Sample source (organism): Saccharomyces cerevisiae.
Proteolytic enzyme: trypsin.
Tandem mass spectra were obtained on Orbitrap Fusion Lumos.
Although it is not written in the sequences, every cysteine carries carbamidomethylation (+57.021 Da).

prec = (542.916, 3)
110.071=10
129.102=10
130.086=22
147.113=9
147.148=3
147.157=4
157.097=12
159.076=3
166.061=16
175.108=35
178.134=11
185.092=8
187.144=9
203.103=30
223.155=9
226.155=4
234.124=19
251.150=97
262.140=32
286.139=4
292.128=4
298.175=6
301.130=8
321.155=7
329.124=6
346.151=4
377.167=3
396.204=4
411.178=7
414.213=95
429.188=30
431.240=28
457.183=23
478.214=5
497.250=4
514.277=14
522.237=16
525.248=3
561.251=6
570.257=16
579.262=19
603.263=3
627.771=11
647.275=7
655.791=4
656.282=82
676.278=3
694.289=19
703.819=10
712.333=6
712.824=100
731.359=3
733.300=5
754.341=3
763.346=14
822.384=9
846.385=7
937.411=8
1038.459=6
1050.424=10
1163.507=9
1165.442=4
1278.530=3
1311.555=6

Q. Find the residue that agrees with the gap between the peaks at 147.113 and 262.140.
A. The gap amounts to 115.027; the matching residue is aspartate (D) at residue mass 115.027.

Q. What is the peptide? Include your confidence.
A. TTIGDTTDKN(+0.98)TTDDK, very high

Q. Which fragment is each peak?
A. [(712.824, "y13++"), (656.282, "y12++"), (175.108, "a2"), (262.140, "y2"), (203.103, "b2"), (130.086, "y1-NH3"), (694.289, "y6"), (579.262, "y5"), (570.257, "y10++"), (763.346, "y14++"), (627.771, "y11++"), (129.102, "y1-H2O"), (703.819, "y13-H2O++"), (147.113, "y1"), (822.384, "y7"), (937.411, "y8"), (185.092, "b2-H2O"), (647.275, "y12-H2O++"), (1311.555, "y12"), (298.175, "b3-H2O"), (561.251, "y5-H2O"), (1038.459, "y9"), (478.214, "y4"), (286.139, "int. IGD"), (676.278, "y6-H2O"), (377.167, "y3"), (754.341, "y14-H2O++")]